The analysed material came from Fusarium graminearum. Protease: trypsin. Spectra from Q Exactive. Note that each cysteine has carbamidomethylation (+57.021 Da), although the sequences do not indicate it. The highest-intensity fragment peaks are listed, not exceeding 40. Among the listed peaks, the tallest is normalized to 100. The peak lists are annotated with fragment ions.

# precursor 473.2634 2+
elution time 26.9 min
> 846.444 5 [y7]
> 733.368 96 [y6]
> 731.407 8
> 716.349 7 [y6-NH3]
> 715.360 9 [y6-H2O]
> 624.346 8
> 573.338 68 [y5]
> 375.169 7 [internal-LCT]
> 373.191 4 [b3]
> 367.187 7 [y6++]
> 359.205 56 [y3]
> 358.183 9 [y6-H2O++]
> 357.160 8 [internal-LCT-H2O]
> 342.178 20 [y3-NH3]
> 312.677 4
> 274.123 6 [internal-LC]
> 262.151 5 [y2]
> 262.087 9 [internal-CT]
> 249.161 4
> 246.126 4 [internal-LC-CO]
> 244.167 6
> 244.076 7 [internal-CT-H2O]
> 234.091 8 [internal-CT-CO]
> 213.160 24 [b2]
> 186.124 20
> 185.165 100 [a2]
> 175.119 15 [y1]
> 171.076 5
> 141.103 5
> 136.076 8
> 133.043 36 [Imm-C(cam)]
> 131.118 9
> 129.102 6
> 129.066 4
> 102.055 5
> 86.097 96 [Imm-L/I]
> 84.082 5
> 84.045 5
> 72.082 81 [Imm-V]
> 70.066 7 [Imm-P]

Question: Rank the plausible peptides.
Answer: VLCTLPSR (confidence 99%)

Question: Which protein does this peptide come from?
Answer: rRNA-processing protein EFG1 (MDCFG202_LOCUS457160, A0A4U9ET81, Gibberella zeae), residues 461 to 468 (other genes whose proteins hold it: 1).

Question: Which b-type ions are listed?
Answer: b2 and b3.

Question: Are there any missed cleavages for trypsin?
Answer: Count: 0.

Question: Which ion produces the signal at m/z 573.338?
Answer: m/z 573.338 is due to y5, that is, the last 5 residues (TLPSR), charge 1+.